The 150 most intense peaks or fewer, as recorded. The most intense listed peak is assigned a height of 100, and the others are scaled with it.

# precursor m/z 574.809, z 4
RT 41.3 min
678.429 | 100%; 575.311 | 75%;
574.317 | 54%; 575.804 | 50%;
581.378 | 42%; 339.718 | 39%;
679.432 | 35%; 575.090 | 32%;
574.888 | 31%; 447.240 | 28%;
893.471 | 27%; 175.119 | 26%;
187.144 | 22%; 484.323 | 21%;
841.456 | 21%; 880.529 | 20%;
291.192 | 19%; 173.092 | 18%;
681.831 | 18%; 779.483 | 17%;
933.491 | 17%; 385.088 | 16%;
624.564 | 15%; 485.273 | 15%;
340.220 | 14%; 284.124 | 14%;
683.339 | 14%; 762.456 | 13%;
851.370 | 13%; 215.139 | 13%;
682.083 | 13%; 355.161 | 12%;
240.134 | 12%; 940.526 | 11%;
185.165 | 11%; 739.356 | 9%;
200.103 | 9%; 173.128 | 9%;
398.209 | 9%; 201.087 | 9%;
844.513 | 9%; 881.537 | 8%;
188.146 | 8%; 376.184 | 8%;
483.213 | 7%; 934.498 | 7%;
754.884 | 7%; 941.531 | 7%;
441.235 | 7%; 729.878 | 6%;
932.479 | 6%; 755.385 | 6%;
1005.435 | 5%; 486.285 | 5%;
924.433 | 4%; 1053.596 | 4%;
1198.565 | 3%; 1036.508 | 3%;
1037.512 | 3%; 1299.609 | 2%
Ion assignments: y1 175.119 | y4 484.323 | y5 581.378 | y5++ 291.192 | y6 678.429 | y6++ 339.718 | y7 779.483 | y8 880.529 | b2 201.087 | y7-NH3 762.456 | b3-H2O 284.124 | b4-H2O 355.161 | b5-H2O 483.213 | b13-H2O 1198.565 | b14-H2O 1299.609 | a2 173.092 | AQ internal 200.103 | y6++ 13C 340.220 | y6 13C 679.432 | y8 13C 881.537
Peptide call: EATAQKPTASSGSTVTTPPPLVR
Confidence: 0.90
Could also be: none close
PTMs: none
Elemental formula: C98H166N28O35
Explained intensity: 41%
Bonds covered: 7 of 22
Protein: Transcriptional repressor p66 alpha (Gatad2a, Q8CHY6)
Location: 169-191
Taxon: Mus musculus
Precursor neutral mass: 2295.207 Da
Order not shown by the fragments: E1-A2, T3-V15, P20-V22

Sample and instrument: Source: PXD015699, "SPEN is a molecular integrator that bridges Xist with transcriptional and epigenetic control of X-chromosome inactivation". The sample under study is from Mus musculus. Sample details: material: nuclear extract; extract: GFP-trap immunoprecipitate. The sample was digested using trypsin. Setup: Q Exactive HF-X, HCD.